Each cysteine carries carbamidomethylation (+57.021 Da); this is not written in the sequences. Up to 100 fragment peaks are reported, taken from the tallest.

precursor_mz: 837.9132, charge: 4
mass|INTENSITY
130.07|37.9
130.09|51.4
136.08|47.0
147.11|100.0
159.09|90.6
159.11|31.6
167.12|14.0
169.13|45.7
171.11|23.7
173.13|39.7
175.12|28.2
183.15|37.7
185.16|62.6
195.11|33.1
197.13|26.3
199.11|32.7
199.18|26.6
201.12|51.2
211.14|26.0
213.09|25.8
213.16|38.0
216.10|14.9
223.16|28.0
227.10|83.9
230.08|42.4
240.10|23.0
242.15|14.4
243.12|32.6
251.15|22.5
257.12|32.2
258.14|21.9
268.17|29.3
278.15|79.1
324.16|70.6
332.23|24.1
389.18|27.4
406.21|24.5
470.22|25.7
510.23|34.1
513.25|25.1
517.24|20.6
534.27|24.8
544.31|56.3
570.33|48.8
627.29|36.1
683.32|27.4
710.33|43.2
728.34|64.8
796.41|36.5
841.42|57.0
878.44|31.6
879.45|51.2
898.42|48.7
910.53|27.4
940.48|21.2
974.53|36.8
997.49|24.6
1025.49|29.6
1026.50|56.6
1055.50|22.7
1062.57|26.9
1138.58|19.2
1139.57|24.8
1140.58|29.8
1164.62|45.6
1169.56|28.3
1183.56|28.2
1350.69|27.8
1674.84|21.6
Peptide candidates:
  HLDFNTLVDNISVDPVTGDLWVGCHPN[+0.9840]GKK, 0.98
Precursor error: -0.2 ppm
Intensity explained: 35%
Source protein: Paraoxonase (PON1, F7DTV1)
Protein positions: 294-323
Species: Equus caballus
Measured neutral mass: 3347.624 Da
Annotation: 130.09 is y1-NH3, 147.11 is y1, 159.09 is imm(W), 223.16 is a2, 251.15 is b2, 257.12 is b4++, 258.14 is internal VTG, 332.23 is y3, 470.22 is internal PVTGD, 513.25 is b4, 544.31 is y5, 627.29 is b5, 710.33 is b6-H2O, 728.34 is b6, 841.42 is b7, 898.42 is y8, 940.48 is b8, 997.49 is y9, 1025.49 is b28+++, 1055.50 is b9, 1169.56 is b10, 1183.56 is y10

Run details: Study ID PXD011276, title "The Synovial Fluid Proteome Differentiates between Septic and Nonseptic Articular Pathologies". Species: Equus caballus. Experimental condition: material: synovial fluid; health: osteoarthritis; extract: ProteoMiner low-abundance protein enrichment, on-bead tryptic digest. Peptides were generated by digestion with trypsin. MS/MS acquired on Q Exactive.